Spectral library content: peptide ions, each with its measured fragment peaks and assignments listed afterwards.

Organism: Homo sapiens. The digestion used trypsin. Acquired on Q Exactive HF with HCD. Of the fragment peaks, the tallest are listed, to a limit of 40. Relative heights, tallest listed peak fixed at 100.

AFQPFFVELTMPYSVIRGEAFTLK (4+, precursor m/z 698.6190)
m/z:120.0810 ab:61 label:immonium F
m/z:129.1025 ab:19 label:y1-H2O
m/z:130.0862 ab:13 label:y1-NH3
m/z:136.0753 ab:11 label:immonium Y
m/z:143.0815 ab:9
m/z:147.1128 ab:28 label:y1
m/z:161.0923 ab:14
m/z:171.0759 ab:10
m/z:189.0867 ab:11
m/z:191.1177 ab:36 label:a2
m/z:217.1344 ab:16 label:internal-PF-CO
m/z:219.1134 ab:18 label:b2
m/z:233.1280 ab:14
m/z:245.1279 ab:17 label:internal-PF
m/z:248.1608 ab:9
m/z:258.1075 ab:8 label:internal-GEA
m/z:260.1963 ab:13 label:y2
m/z:326.1703 ab:9
m/z:347.1705 ab:12 label:b3
m/z:361.2435 ab:13 label:y3
m/z:392.1971 ab:14 label:internal-PFF
m/z:620.3043 ab:8 label:internal-PFFVE
m/z:692.3823 ab:8 label:y12 2+
m/z:738.3630 ab:12 label:b6
m/z:740.9108 ab:100 label:y13 2+
m/z:765.9492 ab:8
m/z:766.4550 ab:14
m/z:801.4690 ab:9
m/z:806.4291 ab:23 label:y14 2+
m/z:856.9569 ab:20 label:y15 2+
m/z:909.5146 ab:9
m/z:917.5629 ab:8
m/z:952.5295 ab:14
m/z:966.4803 ab:12 label:b8
m/z:978.5181 ab:8
m/z:1120.5754 ab:8
m/z:1220.7024 ab:8 label:y11
m/z:1221.6547 ab:9
m/z:1334.7014 ab:11
m/z:1480.8059 ab:15 label:y13
Estimated confidence: 99%

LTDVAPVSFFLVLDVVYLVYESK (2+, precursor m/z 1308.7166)
m/z:136.0757 ab:22 label:immonium Y
m/z:138.0546 ab:36
m/z:169.1333 ab:43
m/z:187.1073 ab:28 label:internal-VS
m/z:197.1279 ab:37 label:b2-H2O
m/z:234.1439 ab:32 label:y2
m/z:266.1484 ab:24 label:internal-PVS-H2O
m/z:284.1595 ab:40 label:internal-PVS
m/z:286.1385 ab:32 label:internal-DVA
m/z:312.1558 ab:40 label:b3-H2O
m/z:316.1498 ab:68 label:internal-TDV
m/z:330.1645 ab:100 label:b3
m/z:382.1765 ab:27 label:internal-SFF
m/z:387.1868 ab:75 label:internal-TDVA
m/z:401.2437 ab:30
m/z:429.2339 ab:30 label:b4
m/z:431.2278 ab:23 label:internal-PVSF
m/z:472.2749 ab:26 label:a5
m/z:482.2534 ab:23 label:b5-H2O
m/z:500.2705 ab:40 label:b5
m/z:526.2468 ab:76 label:y4
m/z:578.2937 ab:32 label:internal-PVSFF
m/z:625.3185 ab:42 label:y5
m/z:689.3896 ab:25
m/z:691.3795 ab:36 label:internal-PVSFFL
m/z:738.3995 ab:41 label:y6
m/z:790.4465 ab:50
m/z:802.4742 ab:29
m/z:901.4595 ab:54 label:y7
m/z:1000.5342 ab:38 label:y8
m/z:1018.5518 ab:27
m/z:1099.5985 ab:36 label:y9
m/z:1214.6246 ab:47 label:y10
m/z:1327.7151 ab:62 label:y11
m/z:1426.7644 ab:54 label:y12
m/z:1539.8683 ab:43 label:y13
m/z:1686.9257 ab:27 label:y14
m/z:2117.1279 ab:35 label:y18
m/z:2118.1333 ab:55 label:y18 13C
m/z:2119.2129 ab:22
Estimated confidence: 99%

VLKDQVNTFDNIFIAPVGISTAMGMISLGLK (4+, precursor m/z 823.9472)
m/z:120.0809 ab:29 label:immonium F
m/z:129.1022 ab:23 label:y1-H2O
m/z:147.1126 ab:13 label:y1
m/z:169.1333 ab:24 label:internal-PV-CO
m/z:171.0762 ab:9
m/z:185.1649 ab:16 label:a2
m/z:197.1283 ab:14 label:internal-PV
m/z:213.1596 ab:10 label:b2
m/z:233.1643 ab:13 label:internal-IF-CO
m/z:254.1495 ab:38 label:internal-PVG
m/z:261.1594 ab:13 label:internal-IF
m/z:317.2179 ab:22 label:y3
m/z:325.1861 ab:11 label:internal-APVG
m/z:339.2386 ab:21
m/z:343.1594 ab:9 label:internal-DQV
m/z:367.2335 ab:21 label:internal-PVGI
m/z:410.2765 ab:8
m/z:430.3017 ab:17 label:y4
m/z:438.2693 ab:10 label:b4-H2O
m/z:454.2678 ab:8 label:internal-PVGIS
m/z:517.3336 ab:33 label:y5
m/z:584.3412 ab:8 label:b5
m/z:630.4181 ab:24 label:y6
m/z:637.8225 ab:9 label:b11 2+
m/z:680.3708 ab:9
m/z:683.4091 ab:14 label:b6
m/z:694.3628 ab:17 label:b12 2+
m/z:761.4621 ab:21 label:y7
m/z:787.9347 ab:13 label:y16 2+
m/z:818.4789 ab:100 label:y8
m/z:949.5199 ab:71 label:y9
m/z:1020.5578 ab:31 label:y10
m/z:1121.6003 ab:18 label:y11
m/z:1160.5942 ab:8 label:b10
m/z:1172.6196 ab:14 label:b22 2+
m/z:1208.6337 ab:30 label:y12
m/z:1274.6346 ab:15 label:b11
m/z:1378.7405 ab:11 label:y14
m/z:1387.7205 ab:8 label:b12
m/z:1718.9172 ab:9 label:b15
Estimated confidence: 99%

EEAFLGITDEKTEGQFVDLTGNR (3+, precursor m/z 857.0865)
m/z:120.0810 ab:100 label:immonium F
m/z:129.1024 ab:42
m/z:136.0758 ab:20
m/z:138.0551 ab:11
m/z:143.1180 ab:11
m/z:147.1127 ab:12
m/z:159.0920 ab:12
m/z:175.1192 ab:23 label:y1
m/z:204.0863 ab:14
m/z:215.1390 ab:11 label:internal-IT
m/z:219.1130 ab:12 label:internal-AF
m/z:226.1550 ab:22
m/z:231.0970 ab:21 label:a2
m/z:233.1650 ab:12
m/z:240.1343 ab:15
m/z:241.0819 ab:21 label:b2-H2O
m/z:259.0922 ab:34 label:b2
m/z:274.0918 ab:29
m/z:284.1240 ab:14
m/z:312.1190 ab:39 label:b3-H2O
m/z:330.1288 ab:42 label:b3
m/z:346.1832 ab:19 label:y3
m/z:357.2520 ab:11
m/z:431.1921 ab:17
m/z:447.2297 ab:24 label:y4
m/z:459.1878 ab:21 label:b4-H2O
m/z:560.3146 ab:48 label:y5
m/z:629.2987 ab:11 label:b6-H2O
m/z:675.3416 ab:48 label:y6
m/z:774.4139 ab:31 label:y7
m/z:797.3991 ab:12 label:y14 2+
m/z:905.4350 ab:17 label:y16 2+
m/z:921.4794 ab:34 label:y8
m/z:957.5082 ab:12
m/z:990.4892 ab:37 label:y18 2+
m/z:1047.0315 ab:17 label:y19 2+
m/z:1106.5590 ab:43 label:y10
m/z:1235.6014 ab:27 label:y11
m/z:1336.6512 ab:50 label:y12
m/z:1464.7380 ab:11 label:y13
Estimated confidence: 99%